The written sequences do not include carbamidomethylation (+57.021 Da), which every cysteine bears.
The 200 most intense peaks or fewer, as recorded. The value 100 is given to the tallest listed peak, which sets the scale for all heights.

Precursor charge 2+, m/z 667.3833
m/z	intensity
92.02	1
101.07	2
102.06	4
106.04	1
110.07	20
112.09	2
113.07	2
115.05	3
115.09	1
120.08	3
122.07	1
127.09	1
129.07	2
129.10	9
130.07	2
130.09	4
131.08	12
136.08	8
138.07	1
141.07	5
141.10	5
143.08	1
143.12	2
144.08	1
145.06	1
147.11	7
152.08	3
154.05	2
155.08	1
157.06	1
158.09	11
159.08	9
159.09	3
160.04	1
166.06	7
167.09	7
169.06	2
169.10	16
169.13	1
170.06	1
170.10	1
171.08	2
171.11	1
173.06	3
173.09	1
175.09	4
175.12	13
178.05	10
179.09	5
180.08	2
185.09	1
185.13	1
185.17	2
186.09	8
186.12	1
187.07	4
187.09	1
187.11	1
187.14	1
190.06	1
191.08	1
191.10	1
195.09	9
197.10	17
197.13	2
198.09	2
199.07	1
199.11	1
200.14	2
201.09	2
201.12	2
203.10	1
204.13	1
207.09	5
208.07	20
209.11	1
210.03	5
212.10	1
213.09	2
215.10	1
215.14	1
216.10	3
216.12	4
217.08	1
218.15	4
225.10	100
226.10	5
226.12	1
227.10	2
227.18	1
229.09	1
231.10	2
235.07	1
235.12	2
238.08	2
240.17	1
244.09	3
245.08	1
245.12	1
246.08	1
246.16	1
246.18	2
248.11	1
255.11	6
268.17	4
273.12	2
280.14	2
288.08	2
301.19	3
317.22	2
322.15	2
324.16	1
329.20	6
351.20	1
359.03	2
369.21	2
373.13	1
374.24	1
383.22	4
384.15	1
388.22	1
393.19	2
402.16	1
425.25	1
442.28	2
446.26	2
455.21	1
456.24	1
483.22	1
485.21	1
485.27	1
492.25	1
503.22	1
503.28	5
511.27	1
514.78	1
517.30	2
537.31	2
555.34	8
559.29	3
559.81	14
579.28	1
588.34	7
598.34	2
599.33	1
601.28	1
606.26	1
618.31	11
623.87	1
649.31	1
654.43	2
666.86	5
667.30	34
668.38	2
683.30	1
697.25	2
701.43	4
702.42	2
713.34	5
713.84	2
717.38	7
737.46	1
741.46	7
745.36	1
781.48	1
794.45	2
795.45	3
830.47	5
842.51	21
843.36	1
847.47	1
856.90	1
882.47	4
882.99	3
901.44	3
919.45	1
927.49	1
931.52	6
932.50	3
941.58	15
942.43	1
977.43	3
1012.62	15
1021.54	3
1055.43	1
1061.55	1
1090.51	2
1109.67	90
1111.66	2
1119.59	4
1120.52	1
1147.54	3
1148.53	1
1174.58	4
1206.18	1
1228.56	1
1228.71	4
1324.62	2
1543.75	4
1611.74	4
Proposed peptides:
1) SHPAVTSVIIGPR (99%)
Mods: none; Calculated monoisotopic mass: 1332.7514 Da; Precursor error: +0.5 ppm; Protein: General stress protein 69 (yhdN6, A0ABY3Z2I5); Protein positions: 269-281; Organism: Streptomyces rimosus; Neutral mass: 1332.752 Da; Residues the ladder does not order: V8-I9, G11-P12
Ions assigned:
mz,ion
175.12,y1
329.20,y3
442.28,y4
654.43,y6
741.46,y7
842.51,y8
941.58,y9
1012.62,y10
1109.67,y11
555.34,y11 2+
623.87,y12 2+
225.10,b2
322.15,b3
393.19,b4
492.25,b5
503.28,b10 2+
158.09,y1-NH3
425.25,y4-NH3
1228.71,y12-H2O
207.09,b2-H2O
197.10,a2
127.09,GP-CO internal
141.10,PA-CO internal
143.12,AV-CO internal
155.08,GP internal
169.10,PA internal
171.11,AV internal
187.11,SV internal
201.12,VT internal
227.18,II internal
235.12,HP internal
268.17,PAV internal
369.21,PAVT internal
456.24,PAVTS internal
110.07,H immonium
112.09,R-NH3 immonium
170.10,PA internal M+1
226.10,b2 M+1
227.10,b2 M+2

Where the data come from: Biological source: Streptomyces rimosus subsp. rimosus. Experimental condition: material: cells. Peptides were generated by digestion with trypsin. The instrument in this experiment was Q Exactive HF. Where isotope peaks gave a fragment's charge, it was converted to its singly charged m/z.